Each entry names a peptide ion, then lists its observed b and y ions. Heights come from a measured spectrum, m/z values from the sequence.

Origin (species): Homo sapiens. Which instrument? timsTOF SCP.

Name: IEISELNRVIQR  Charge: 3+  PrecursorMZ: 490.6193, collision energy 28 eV
MZ = 243.134; i = 28; ann = b_2
MZ = 449.783; i = 18; ann = y_7(2+)
MZ = 514.304; i = 18; ann = y_8(2+)
MZ = 557.820; i = 62; ann = y_9(2+)
MZ = 614.362; i = 100; ann = y_10(2+)
MZ = 678.883; i = 32; ann = y_11(2+)
MZ = 1054.589; i = 11; ann = b_9

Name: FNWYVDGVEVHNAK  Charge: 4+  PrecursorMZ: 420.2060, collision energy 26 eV
MZ = 262.119; i = 48; ann = b_2
MZ = 332.193; i = 20; ann = y_3
MZ = 349.185; i = 80; ann = y_6(2+)
MZ = 427.230; i = 42; ann = y_8(2+)
MZ = 448.198; i = 60; ann = b_3
MZ = 469.252; i = 55; ann = y_4
MZ = 484.743; i = 63; ann = y_9(2+)
MZ = 568.320; i = 63; ann = y_5
MZ = 697.363; i = 100; ann = y_6
MZ = 853.453; i = 45; ann = y_8

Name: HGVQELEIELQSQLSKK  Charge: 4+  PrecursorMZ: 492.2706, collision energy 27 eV
MZ = 332.674; i = 99; ann = b_6(2+)
MZ = 422.215; i = 46; ann = b_4
MZ = 551.257; i = 100; ann = b_5
MZ = 664.341; i = 53; ann = b_6
MZ = 793.384; i = 87; ann = b_7
MZ = 818.473; i = 66; ann = y_7
MZ = 931.557; i = 24; ann = y_8
MZ = 1060.600; i = 43; ann = y_9

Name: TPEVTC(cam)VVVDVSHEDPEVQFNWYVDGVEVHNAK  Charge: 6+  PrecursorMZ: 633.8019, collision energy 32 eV
MZ = 332.193; i = 71; ann = y_3
MZ = 427.219; i = 85; ann = b_4
MZ = 469.252; i = 45; ann = y_4
MZ = 528.266; i = 100; ann = b_5
MZ = 568.320; i = 78; ann = y_5
MZ = 688.297; i = 68; ann = b_6
MZ = 697.363; i = 69; ann = y_6
MZ = 787.365; i = 55; ann = b_7
MZ = 886.434; i = 100; ann = b_8
MZ = 968.480; i = 94; ann = y_9
MZ = 1067.548; i = 55; ann = y_10

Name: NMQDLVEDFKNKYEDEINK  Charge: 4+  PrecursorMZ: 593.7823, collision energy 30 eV
MZ = 261.156; i = 100; ann = y_2
MZ = 374.240; i = 70; ann = y_3
MZ = 489.176; i = 82; ann = b_4
MZ = 503.282; i = 57; ann = y_4
MZ = 618.309; i = 22; ann = y_5
MZ = 747.352; i = 9; ann = y_6
MZ = 771.875; i = 50; ann = y_12(2+)
MZ = 836.397; i = 70; ann = y_13(2+)
MZ = 877.906; i = 82; ann = b_14(2+)
MZ = 999.986; i = 62; ann = y_16(2+)

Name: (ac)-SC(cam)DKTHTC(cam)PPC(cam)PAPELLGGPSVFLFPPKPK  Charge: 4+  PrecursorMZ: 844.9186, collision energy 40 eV
MZ = 244.166; i = 72; ann = y_2
MZ = 469.313; i = 62; ann = y_4
MZ = 566.366; i = 78; ann = y_5
MZ = 628.874; i = 82; ann = y_11(2+)
MZ = 713.434; i = 15; ann = y_6
MZ = 777.810; i = 76; ann = b_13(2+)
MZ = 826.519; i = 69; ann = y_7
MZ = 890.858; i = 100; ann = b_15(2+)
MZ = 947.400; i = 57; ann = b_16(2+)
MZ = 973.587; i = 53; ann = y_8
MZ = 1032.387; i = 13; ann = b_8
MZ = 1032.453; i = 83; ann = b_18(2+)
MZ = 1060.964; i = 60; ann = b_19(2+)
MZ = 1370.783; i = 36; ann = y_13

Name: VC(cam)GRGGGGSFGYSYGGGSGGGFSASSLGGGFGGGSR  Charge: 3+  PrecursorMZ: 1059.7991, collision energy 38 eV
MZ = 530.250; i = 53; ann = b_5
MZ = 580.284; i = 39; ann = y_6
MZ = 751.348; i = 52; ann = y_9
MZ = 801.369; i = 90; ann = y_19(2+)
MZ = 829.880; i = 19; ann = y_20(2+)
MZ = 917.882; i = 29; ann = b_21(2+)
MZ = 935.415; i = 100; ann = b_10
MZ = 968.433; i = 90; ann = y_23(2+)
MZ = 991.416; i = 70; ann = b_22(2+)
MZ = 1011.949; i = 65; ann = y_24(2+)

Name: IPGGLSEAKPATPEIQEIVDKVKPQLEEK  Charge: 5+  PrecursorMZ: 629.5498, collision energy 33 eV
MZ = 325.187; i = 35; ann = b_4
MZ = 438.271; i = 56; ann = b_5
MZ = 549.830; i = 64; ann = y_9(2+)
MZ = 607.343; i = 30; ann = y_10(2+)
MZ = 654.346; i = 7; ann = b_7
MZ = 674.859; i = 100; ann = b_14(2+)
MZ = 713.419; i = 43; ann = y_12(2+)
MZ = 725.383; i = 40; ann = b_8
MZ = 731.401; i = 40; ann = b_15(2+)
MZ = 743.393; i = 41; ann = y_6
MZ = 777.940; i = 50; ann = y_13(2+)
MZ = 841.970; i = 7; ann = y_14(2+)
MZ = 853.478; i = 38; ann = b_9
MZ = 871.488; i = 39; ann = y_7
MZ = 898.512; i = 50; ann = y_15(2+)
MZ = 970.557; i = 17; ann = y_8
MZ = 1313.726; i = 8; ann = b_25(2+)

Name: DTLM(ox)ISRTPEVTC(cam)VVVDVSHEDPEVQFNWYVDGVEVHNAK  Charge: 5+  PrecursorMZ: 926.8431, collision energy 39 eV
MZ = 330.166; i = 48; ann = b_3
MZ = 417.213; i = 100; ann = b_7(2+)
MZ = 469.252; i = 65; ann = y_4
MZ = 477.201; i = 82; ann = b_4
MZ = 590.285; i = 38; ann = b_5
MZ = 630.319; i = 80; ann = b_11(2+)
MZ = 677.317; i = 100; ann = b_6
MZ = 833.419; i = 29; ann = b_7
MZ = 853.453; i = 48; ann = y_8
MZ = 968.480; i = 30; ann = y_9
MZ = 1060.024; i = 48; ann = b_19(2+)

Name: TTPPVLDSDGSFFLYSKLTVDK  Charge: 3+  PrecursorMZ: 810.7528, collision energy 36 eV
MZ = 462.256; i = 30; ann = y_4
MZ = 477.269; i = 41; ann = y_8(2+)
MZ = 790.467; i = 46; ann = y_7
MZ = 953.530; i = 23; ann = y_8
MZ = 967.991; i = 100; ann = y_17(2+)
MZ = 1066.052; i = 68; ann = y_19(2+)
MZ = 1066.614; i = 42; ann = y_9
MZ = 1114.578; i = 36; ann = y_20(2+)

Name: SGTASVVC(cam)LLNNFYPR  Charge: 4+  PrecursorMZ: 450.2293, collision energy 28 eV
MZ = 272.172; i = 87; ann = y_2
MZ = 404.178; i = 41; ann = b_5
MZ = 435.235; i = 50; ann = y_3
MZ = 503.246; i = 32; ann = b_6
MZ = 582.303; i = 79; ann = y_4
MZ = 696.346; i = 62; ann = y_5
MZ = 762.345; i = 52; ann = b_8
MZ = 810.389; i = 61; ann = y_6
MZ = 923.473; i = 100; ann = y_7

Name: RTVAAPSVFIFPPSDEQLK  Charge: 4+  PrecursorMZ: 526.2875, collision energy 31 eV
MZ = 357.224; i = 51; ann = b_3
MZ = 388.255; i = 60; ann = y_3
MZ = 408.709; i = 100; ann = y_7(2+)
MZ = 428.262; i = 64; ann = b_4
MZ = 457.235; i = 54; ann = y_8(2+)
MZ = 499.299; i = 66; ann = b_5
MZ = 517.298; i = 54; ann = y_4
MZ = 632.325; i = 44; ann = y_5
MZ = 683.383; i = 31; ann = b_7
MZ = 719.357; i = 60; ann = y_6
MZ = 782.452; i = 31; ann = b_8
MZ = 816.410; i = 75; ann = y_7
MZ = 913.463; i = 39; ann = y_8
MZ = 929.520; i = 20; ann = b_9
MZ = 1060.531; i = 18; ann = y_9

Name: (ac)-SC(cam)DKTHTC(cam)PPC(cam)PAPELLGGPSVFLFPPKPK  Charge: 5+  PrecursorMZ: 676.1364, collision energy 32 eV
MZ = 469.313; i = 62; ann = y_4
MZ = 516.697; i = 36; ann = b_8(2+)
MZ = 565.224; i = 66; ann = b_9(2+)
MZ = 566.366; i = 8; ann = y_5
MZ = 613.750; i = 100; ann = b_10(2+)
MZ = 628.874; i = 67; ann = y_11(2+)
MZ = 685.895; i = 73; ann = y_13(2+)
MZ = 693.765; i = 77; ann = b_11(2+)
MZ = 713.434; i = 27; ann = y_6
MZ = 742.292; i = 55; ann = b_12(2+)
MZ = 742.437; i = 55; ann = y_14(2+)
MZ = 777.810; i = 38; ann = b_13(2+)
MZ = 798.979; i = 62; ann = y_15(2+)
MZ = 826.519; i = 54; ann = y_7
MZ = 912.027; i = 45; ann = y_17(2+)
MZ = 973.587; i = 34; ann = y_8
MZ = 1032.387; i = 41; ann = b_8
MZ = 1032.453; i = 62; ann = b_18(2+)
MZ = 1060.964; i = 12; ann = b_19(2+)
MZ = 1072.655; i = 23; ann = y_9
MZ = 1129.440; i = 38; ann = b_9
MZ = 1370.783; i = 35; ann = y_13

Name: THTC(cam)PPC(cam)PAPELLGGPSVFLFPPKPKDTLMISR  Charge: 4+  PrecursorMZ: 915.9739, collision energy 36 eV
MZ = 340.162; i = 67; ann = b_3
MZ = 500.192; i = 43; ann = b_4
MZ = 624.760; i = 34; ann = b_11(2+)
MZ = 681.302; i = 100; ann = b_12(2+)
MZ = 794.866; i = 38; ann = b_15(2+)
MZ = 1022.418; i = 29; ann = b_9
MZ = 1037.082; i = 41; ann = y_18(2+)
MZ = 1094.103; i = 59; ann = y_20(2+)
MZ = 1207.187; i = 16; ann = y_22(2+)
MZ = 1320.235; i = 59; ann = y_24(2+)